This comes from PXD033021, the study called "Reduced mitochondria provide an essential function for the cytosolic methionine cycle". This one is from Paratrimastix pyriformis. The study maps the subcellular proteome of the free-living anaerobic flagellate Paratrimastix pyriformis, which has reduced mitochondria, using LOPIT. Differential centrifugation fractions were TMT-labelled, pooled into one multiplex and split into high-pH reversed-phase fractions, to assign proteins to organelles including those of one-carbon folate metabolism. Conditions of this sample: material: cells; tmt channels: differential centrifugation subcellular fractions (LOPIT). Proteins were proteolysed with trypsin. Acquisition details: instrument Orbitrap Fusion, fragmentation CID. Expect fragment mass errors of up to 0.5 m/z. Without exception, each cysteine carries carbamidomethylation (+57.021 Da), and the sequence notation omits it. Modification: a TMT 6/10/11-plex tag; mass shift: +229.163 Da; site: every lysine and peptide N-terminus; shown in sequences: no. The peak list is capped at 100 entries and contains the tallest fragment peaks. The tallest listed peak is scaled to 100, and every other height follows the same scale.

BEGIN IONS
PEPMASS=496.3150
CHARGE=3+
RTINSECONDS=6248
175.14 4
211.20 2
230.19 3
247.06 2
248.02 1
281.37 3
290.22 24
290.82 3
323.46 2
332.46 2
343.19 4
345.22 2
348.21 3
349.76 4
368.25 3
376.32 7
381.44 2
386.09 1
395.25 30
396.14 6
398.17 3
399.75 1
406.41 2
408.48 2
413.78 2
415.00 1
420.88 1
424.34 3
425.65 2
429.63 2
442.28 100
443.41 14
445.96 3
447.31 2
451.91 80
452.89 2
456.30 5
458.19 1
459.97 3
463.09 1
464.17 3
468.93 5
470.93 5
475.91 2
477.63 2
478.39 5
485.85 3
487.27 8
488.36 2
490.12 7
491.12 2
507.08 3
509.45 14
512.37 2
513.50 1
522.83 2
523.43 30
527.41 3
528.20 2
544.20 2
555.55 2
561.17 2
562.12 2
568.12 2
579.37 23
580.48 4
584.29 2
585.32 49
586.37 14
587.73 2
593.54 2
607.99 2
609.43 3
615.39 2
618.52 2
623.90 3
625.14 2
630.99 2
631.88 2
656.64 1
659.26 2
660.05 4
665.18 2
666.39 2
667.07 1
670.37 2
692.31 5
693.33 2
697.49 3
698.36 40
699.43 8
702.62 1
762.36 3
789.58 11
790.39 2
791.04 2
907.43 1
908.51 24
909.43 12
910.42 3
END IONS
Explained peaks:
m/z 175.14: y1
m/z 345.22: y3
m/z 442.28: y4
m/z 579.37: y5
m/z 290.22: y5(2+)
m/z 692.31: y6
m/z 789.58: y7
m/z 395.25: y7(2+)
m/z 451.91: y8(2+)
m/z 343.19: b1
m/z 456.30: b2
m/z 585.32: b3
m/z 698.36: b4
m/z 908.51: b6
m/z 523.43: b7(2+)
m/z 443.41: y4+i
m/z 580.48: y5+i
m/z 586.37: b3+i
m/z 693.33: y6+i
m/z 699.43: b4+i
m/z 790.39: y7+i
m/z 909.43: b6+i
First choice: ILEIPLHPVAR - confident, 99%
Formula: C67[13C]4H120N17[15N]O16; Monoisotopic mass: 1485.9234 Da; Mass error: -0.2 ppm; Explained intensity: 70%; Backbone bonds with an ion: 9 of 10; From protein: F-box domain-containing protein (PAPYR_8058, A0ABQ8UIL6); Order taken from the database: V9-A10